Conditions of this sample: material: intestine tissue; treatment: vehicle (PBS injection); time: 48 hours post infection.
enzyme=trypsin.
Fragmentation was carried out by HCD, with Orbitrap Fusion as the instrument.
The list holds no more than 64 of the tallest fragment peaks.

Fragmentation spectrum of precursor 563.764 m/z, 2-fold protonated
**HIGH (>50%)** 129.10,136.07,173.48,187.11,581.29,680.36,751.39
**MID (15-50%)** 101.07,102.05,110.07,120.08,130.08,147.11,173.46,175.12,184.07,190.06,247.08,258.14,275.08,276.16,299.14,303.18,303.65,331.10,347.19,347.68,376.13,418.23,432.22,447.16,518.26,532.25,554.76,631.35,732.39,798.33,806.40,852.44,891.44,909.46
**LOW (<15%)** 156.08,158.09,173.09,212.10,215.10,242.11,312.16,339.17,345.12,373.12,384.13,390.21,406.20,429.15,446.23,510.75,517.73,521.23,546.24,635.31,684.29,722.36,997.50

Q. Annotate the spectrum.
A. y1 +K = 147.11 | y2 +E = 276.16 | y3 +A = 347.19 | y4 +A = 418.23 | y5 +Y = 581.29 | y6 +V = 680.36 | y7 +A = 751.39 | y8 +T = 852.44 | y9 +G = 909.46 | b2 +(cam)-C(cam)G = 275.08 | b3 +T = 376.13 | b4 +A = 447.16 | b5 +V = 546.24 | y1-H2O = 129.10 | y1-NH3 = 130.08 | y2-H2O = 258.14 | y9-H2O = 891.44 | y9-H2O^2+ = 446.23 | b4-H2O = 429.15 | a1 = 190.06 | a2 = 247.08 | precursor-H2O^2+ = 554.76 | internal TA = 173.09 | immonium E = 102.05 | immonium Y = 136.07

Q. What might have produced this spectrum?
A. (cam)-C(cam)GTAVYAAEK, 90%